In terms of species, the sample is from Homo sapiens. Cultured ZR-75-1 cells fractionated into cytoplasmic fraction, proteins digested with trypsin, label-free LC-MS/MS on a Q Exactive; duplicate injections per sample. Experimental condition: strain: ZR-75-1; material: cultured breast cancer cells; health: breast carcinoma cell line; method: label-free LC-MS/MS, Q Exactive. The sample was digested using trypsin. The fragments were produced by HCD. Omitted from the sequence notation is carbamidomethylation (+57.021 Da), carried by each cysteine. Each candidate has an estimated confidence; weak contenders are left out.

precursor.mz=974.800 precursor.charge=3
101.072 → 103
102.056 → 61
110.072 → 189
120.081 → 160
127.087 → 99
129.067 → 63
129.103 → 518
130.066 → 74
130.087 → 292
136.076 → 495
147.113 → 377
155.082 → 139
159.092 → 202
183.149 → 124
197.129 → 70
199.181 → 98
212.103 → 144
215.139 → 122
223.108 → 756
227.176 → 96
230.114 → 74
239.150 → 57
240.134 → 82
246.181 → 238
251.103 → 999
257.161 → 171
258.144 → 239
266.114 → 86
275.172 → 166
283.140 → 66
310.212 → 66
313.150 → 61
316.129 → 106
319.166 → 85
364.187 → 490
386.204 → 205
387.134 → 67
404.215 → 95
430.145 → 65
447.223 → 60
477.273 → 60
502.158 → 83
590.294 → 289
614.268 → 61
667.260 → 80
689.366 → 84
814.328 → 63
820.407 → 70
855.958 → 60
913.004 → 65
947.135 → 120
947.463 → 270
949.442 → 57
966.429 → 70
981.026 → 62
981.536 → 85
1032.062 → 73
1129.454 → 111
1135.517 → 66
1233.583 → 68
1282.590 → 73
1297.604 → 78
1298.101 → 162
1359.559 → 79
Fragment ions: 147.113 [y1], 275.172 [y2], 404.215 [y3], 590.294 [y4], 689.366 [y5], 820.407 [y6], 949.442 [y7], 1135.517 [y8], 1282.590 [y9], 251.103 [b2], 364.187 [b3], 477.273 [b4], 129.103 [y1-18], 130.087 [y1-17], 257.161 [y2-18], 258.144 [y2-17], 386.204 [y3-18], 966.429 [y15-17^2], 223.108 [a2], 127.087 [internal GP-28], 155.082 [internal GP], 197.129 [internal LT-18], 199.181 [internal IL-28], 212.103 [internal PN], 215.139 [internal LT], 227.176 [internal IL], 230.114 [internal TQ], 283.140 [internal QGP], 313.150 [internal PNT], 316.129 [internal WE], 667.260 [internal PNTCGH], 101.072 [immonium Q], 102.056 [immonium E], 110.072 [immonium H], 120.081 [immonium F], 136.076 [immonium Y], 159.092 [immonium W]
Suggested sequence: SYILTQGPLPNTCGHFWEMVWEQK isolated at M+1
How sure: 0.90
PTMs: only the fixed ones
Formula: C134H193N33O37S2
Cleavages seen: 12 of 23
From protein: Tyrosine-protein phosphatase non-receptor type 1 (PTPN1, P18031)
Location: 80-103
Taxon: Homo sapiens